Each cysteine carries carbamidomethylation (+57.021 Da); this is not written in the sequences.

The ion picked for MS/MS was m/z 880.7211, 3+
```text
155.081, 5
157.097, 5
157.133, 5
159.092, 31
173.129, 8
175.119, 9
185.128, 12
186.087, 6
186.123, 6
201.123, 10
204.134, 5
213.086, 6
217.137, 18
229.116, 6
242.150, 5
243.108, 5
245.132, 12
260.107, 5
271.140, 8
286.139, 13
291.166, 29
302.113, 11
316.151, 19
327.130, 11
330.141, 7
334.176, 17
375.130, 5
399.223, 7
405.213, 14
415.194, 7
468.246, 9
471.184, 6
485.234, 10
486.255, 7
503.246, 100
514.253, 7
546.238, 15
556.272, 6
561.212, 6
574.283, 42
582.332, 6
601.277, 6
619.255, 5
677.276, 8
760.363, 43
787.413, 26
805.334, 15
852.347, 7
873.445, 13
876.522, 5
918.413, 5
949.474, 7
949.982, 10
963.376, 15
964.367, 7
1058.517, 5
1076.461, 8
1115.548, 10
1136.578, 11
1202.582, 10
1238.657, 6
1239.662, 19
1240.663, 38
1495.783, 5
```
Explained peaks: y2 +GK (204.134) | y3 +S (291.166) | y5 +PD (503.246) | y6 +A (574.283) | y7 +W (760.363) | y8 +I (873.445) | y10 +GQ (1058.517) | y11 +G (1115.548) | y12 +S (1202.582) | y19++ (918.413) | b2 +ML (245.132) | b4 +WD (546.238) | b5 +M (677.276) | b6 +Q (805.334) | y2-H2O (186.123) | y5-H2O (485.234) | y6-H2O (556.272) | a2 (217.137) | int(PG) (155.081) | int(GQ) (186.087) | int(PD) (213.086) | int(QI) (242.150) | int(GGQ) (243.108) | int(MQ) (260.107) | int(WD) (302.113) | int(PGGD) (327.130) | int(SGGQ) (330.141) | int(DMQ) (375.130) | int(PGGDGS) (471.184) | int(WDMQ) (561.212) | immonium W (159.092)
Match: MLWDMQPGGDGSYSGGQIWAPDSGK (confident)
Cleavages seen: 13 of 24 | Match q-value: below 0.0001 | Protein match: DUF2147 domain-containing protein (SPO1159, Q5LU96) | Species: Ruegeria pomeroyi | Residues whose order the peaks leave open: M1-L2, W3-D4, P7-Y13, G16-Q17, P21-D22, G24-K25

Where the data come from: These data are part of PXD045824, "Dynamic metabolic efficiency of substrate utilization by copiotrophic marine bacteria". The study's record names Alteromonas macleodii and Ruegeria pomeroyi DSS-3. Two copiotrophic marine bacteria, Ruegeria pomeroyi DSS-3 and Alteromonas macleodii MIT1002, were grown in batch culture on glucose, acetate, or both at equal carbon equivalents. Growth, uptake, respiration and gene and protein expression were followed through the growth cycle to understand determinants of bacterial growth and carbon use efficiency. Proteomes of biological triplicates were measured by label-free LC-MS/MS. Sample details: strain: DSS-3; material: cells; medium: glucose + acetate. Digestion was done with trypsin. The peptides were measured on Orbitrap Fusion.